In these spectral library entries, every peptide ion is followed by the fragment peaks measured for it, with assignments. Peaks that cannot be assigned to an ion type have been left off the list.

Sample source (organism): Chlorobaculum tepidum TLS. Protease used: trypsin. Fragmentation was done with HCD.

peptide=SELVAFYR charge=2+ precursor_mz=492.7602
m/z 189.087; i 55; label a2 | m/z 217.082; i 100; label b2 | m/z 321.155; i 17; label y2-NH3 | m/z 330.166; i 29; label b3 | m/z 338.182; i 10; label y2 | m/z 468.223; i 14; label y3-NH3 |
m/z 484.253; i 12; label precursor-NH3^2 | m/z 485.250; i 16; label y3 | m/z 556.288; i 92; label y4 | m/z 655.357; i 69; label y5 | m/z 768.441; i 60; label y6
How sure: 0.99